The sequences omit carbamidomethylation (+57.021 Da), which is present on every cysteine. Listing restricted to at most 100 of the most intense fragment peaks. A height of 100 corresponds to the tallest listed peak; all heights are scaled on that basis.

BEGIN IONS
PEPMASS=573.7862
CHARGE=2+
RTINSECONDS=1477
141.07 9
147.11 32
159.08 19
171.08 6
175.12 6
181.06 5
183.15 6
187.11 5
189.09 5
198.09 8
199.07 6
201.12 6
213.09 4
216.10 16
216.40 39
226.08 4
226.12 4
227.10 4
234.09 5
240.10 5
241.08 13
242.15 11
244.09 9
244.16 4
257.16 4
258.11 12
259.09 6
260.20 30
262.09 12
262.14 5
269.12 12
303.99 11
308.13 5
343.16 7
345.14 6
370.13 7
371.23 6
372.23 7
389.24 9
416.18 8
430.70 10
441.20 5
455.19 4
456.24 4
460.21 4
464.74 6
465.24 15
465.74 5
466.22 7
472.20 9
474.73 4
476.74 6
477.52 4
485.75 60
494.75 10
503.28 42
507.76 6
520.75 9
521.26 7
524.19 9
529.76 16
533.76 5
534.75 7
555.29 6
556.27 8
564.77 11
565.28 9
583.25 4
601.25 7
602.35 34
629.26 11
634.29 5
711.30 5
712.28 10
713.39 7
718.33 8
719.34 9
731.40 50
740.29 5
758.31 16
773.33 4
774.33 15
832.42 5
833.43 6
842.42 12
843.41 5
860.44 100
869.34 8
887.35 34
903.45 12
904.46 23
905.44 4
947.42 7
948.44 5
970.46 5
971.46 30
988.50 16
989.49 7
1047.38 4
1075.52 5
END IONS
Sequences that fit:
#1 ASQEEVNEIK	confident, 99%
Theoretical neutral mass: 1145.5564 Da
Precursor mass error: +1.2 ppm
Matched intensity: 54%
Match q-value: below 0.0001
Protein match: E3 ubiquitin-protein ligase BRE1A (RNF20, A2VDP1)
Location: 552-561
Organism: Bos taurus
Observed mass: 1145.558 Da
Residues whose order the peaks leave open: none
Assignments: 141.07: b2-H2O | 147.11: y1 | 159.08: b2 | 198.09: SQ-H2O internal | 216.10: SQ internal | 226.08: NE-H2O internal | 240.10: QE-H2O internal | 241.08: EE-H2O internal | 244.09: NE internal | 258.11: QE internal | 259.09: EE internal | 260.20: y2 | 269.12: b3-H2O | 343.16: EVN internal | 345.14: SQE internal | 371.23: y3-H2O | 389.24: y3 | 416.18: b4 | 472.20: EEVN internal | 485.75: y8-H2O(2+) | 494.75: y8(2+) | 503.28: y4 | 529.76: y9-NH3(2+) | 564.77: precursor-H2O(2+) | 602.35: y5 | 713.39: y6-H2O | 731.40: y6 | 842.42: y7-H2O | 843.41: y7-NH3 | 860.44: y7 | 971.46: y8-NH3 | 988.50: y8 | 1075.52: y9

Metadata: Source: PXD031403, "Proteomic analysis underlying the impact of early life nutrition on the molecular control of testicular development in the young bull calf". Species of origin: Bos taurus. Sample details: material: testes parenchyma. Protease: trypsin. Instrument and fragmentation method: Q Exactive, HCD.